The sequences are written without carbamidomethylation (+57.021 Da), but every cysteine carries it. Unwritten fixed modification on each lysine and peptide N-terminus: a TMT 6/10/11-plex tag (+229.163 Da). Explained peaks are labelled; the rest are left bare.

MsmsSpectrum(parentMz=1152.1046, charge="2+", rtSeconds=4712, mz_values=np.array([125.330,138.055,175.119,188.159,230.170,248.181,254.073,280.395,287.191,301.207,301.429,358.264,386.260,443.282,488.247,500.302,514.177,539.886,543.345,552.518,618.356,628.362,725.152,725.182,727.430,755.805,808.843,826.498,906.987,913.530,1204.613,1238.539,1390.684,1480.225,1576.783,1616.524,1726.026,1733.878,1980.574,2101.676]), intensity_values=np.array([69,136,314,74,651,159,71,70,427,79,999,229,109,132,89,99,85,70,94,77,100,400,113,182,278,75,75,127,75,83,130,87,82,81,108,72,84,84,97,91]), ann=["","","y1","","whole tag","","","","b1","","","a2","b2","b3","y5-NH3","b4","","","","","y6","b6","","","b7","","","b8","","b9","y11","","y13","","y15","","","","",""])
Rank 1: GVGGAGVVSADEEVQTLSGSVR
Estimated probability: 0.99
Error: -0.9 ppm | Matched intensity: 52% | Backbone bonds with an ion: 11 of 21 | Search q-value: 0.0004 | Protein: Sphingosine-1-phosphate transporter SPNS2 (Spns2, Q91VM4) | Residues the ladder does not order: A5-G6, A10-D11, E12-T16, L17-V21

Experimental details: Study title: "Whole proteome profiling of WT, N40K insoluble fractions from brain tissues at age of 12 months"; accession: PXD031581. Organism: Mus musculus. The sample: run type: fraction series; material: hippocampus; time: 12 months of age; extract: RIPA-insoluble fraction (8 M urea, 2% SDS); tmt mix: wild type and N40K transgenic; fraction: 29. The digest was prepared with trypsin. For these measurements the instrument was Q Exactive HF and fragmentation was done by HCD.